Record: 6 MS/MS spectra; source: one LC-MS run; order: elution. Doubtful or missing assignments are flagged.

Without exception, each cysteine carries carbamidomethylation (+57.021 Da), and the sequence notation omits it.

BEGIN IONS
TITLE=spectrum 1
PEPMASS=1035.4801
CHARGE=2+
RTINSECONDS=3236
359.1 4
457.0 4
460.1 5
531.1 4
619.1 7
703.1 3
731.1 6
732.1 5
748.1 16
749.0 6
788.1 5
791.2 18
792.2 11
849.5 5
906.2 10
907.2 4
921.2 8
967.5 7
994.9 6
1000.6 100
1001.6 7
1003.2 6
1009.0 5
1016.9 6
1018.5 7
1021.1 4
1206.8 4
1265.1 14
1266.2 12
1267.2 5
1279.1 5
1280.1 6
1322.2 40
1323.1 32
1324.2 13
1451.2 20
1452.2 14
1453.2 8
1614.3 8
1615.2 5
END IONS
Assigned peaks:
y3+ +AIR 359.1
y4+ +T 460.1
y5+ +A 531.1
y7+ +PY 791.2
y8+ +D 906.2
y11+ +PM[+15.9949]D 1265.1
y12+ +G 1322.2
y13+ +E 1451.2
y14+ +Y 1614.3
y16++ +NL 921.2
b5+ 619.1
b6+ +E 748.1
b11+ 1279.1
y9-H2O+ 1003.2
b6-NH3+ 731.1
b7-NH3+ 788.1
b6+ M+1 749.0
y7+ M+1 792.2
y8+ M+1 907.2
y11+ M+1 1266.2
y12+ M+1 1323.1
y13+ M+1 1452.2
y14+ M+1 1615.2
Top hit: VENLYEGPM[+15.9949]DDPYATAIR (99%)
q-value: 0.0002; Residues the ladder does not order: V1-E2, N3-L4, P8-D10, P12-Y13, A16-R18

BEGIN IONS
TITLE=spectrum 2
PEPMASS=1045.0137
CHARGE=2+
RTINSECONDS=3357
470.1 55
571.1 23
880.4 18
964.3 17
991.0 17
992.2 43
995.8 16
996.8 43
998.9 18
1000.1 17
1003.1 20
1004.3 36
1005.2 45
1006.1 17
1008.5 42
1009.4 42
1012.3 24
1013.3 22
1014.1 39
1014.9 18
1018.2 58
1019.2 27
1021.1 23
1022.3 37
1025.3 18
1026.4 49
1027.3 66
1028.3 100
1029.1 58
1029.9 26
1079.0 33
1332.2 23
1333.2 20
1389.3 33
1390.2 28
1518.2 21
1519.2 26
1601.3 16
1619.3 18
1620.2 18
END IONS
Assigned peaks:
y4+ 470.1
y11+ 1332.2
y12+ +G 1389.3
y5+ or b6+ 571.1
y11+ M+1 1333.2
y12+ M+1 1390.2
Top hit: LGATVEEGPDYCIITPPEK (90%)
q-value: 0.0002; Residues the ladder does not order: L1-E7, P9-T15, P16-K19

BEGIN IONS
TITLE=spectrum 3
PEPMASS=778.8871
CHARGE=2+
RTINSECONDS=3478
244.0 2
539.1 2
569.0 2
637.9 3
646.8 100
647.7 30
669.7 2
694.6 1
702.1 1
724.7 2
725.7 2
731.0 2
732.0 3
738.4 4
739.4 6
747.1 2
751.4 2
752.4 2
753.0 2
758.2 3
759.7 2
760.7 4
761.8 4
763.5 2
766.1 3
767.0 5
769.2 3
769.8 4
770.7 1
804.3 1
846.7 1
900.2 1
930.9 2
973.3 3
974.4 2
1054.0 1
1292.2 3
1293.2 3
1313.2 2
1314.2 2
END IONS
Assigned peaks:
y2+ +PK 244.0
y12+ 1292.2
y12++ 646.8
b12+ 1313.2
y12+ M+1 1293.2
Top hit: TYPSGFM[+15.9949]DVVSIPK (55%)

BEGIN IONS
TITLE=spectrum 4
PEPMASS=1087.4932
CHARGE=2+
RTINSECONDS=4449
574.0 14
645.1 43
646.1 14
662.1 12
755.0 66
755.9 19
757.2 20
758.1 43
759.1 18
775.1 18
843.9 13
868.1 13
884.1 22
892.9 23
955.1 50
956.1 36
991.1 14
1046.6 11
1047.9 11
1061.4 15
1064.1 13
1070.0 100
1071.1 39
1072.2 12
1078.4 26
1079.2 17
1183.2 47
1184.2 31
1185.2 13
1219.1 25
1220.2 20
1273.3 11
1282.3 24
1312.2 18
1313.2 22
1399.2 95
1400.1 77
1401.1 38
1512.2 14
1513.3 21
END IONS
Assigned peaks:
y6+ 755.0
y7+ +L 868.1
y8+ +S 955.1
y9+ +D 1070.0
y10+ +L 1183.2
y11+ +E 1312.2
y12+ +S 1399.2
b6+ 662.1
b7+ +I 775.1
b9+ +SE 991.1
b11+ +LD 1219.1
b5-NH3+ 574.0
b6-NH3+ 645.1
b7-NH3+ 758.1
b8-H2O+ 843.9
b7-H2O+ or y13++ 757.2
p-H2O++ 1078.4
b6-NH3+ M+1 646.1
y6+ M+1 755.9
b7-NH3+ M+1 759.1
y8+ M+1 956.1
y9+ M+1 1071.1
y10+ M+1 1184.2
b11+ M+1 1220.2
y12+ M+1 1400.1
Top hit: QAFDEAISELDSLNEDSYK (90%)
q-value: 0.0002; Residues the ladder does not order: Q1-A6, N14-K19

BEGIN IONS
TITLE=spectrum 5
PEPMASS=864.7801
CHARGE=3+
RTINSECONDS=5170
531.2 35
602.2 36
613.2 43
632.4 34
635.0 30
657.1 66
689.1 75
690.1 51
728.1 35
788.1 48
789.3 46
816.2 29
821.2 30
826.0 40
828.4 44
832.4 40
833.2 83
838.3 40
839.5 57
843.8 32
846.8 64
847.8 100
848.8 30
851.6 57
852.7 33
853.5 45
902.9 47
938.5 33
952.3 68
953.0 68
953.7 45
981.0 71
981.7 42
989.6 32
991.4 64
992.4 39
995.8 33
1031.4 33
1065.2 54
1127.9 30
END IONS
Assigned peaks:
y4+ 531.2
y5+ +A 602.2
y6+ +S 689.1
y7+ +V 788.1
y16++ 839.5
b18++ 902.9
b19++ +V 952.3
b20++ +S 995.8
b21++ +A 1031.4
Top hit: ARPSDTLSSIADSIYGGLVSADQLR (90%)
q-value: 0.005; Residues the ladder does not order: A1-S9, I10-L18, D22-R25

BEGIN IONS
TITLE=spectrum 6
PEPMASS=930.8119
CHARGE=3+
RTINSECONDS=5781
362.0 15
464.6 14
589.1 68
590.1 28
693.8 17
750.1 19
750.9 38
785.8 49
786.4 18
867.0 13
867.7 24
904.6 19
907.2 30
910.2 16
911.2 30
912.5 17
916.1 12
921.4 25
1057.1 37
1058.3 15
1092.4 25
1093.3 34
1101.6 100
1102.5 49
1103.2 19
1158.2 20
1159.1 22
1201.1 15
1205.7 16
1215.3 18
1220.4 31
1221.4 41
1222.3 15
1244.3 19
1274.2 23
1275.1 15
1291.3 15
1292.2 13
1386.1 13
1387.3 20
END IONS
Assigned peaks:
y4+ 362.0
y9++ 464.6
y10+ +E 1057.1
y11+ +Y 1220.4
y12+ +A 1291.3
y17++ 916.1
y20++ +PSW 1101.6
b6+ 589.1
b14++ 750.1
b15++ +A 785.8
b16++ +Y 867.7
b22++ 1215.3
y20-H2O++ 1092.4
b13++ or y13-H2O++ 693.8
y21++ or b21++ 1158.2
b6+ M+1 590.1
y10+ M+1 1058.3
y12+ M+1 1292.2
Top hit: AFADALPSWDNVVIAYEPVWAIGTGK (90%)
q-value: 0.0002; Residues the ladder does not order: A1-L6, P7-W9, D10-I14, P18-I22, G23-K26

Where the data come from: Proteins were digested with trypsin. Fragmentation: CID. Fragments were measured at unit resolution, so match them within 0.5 m/z.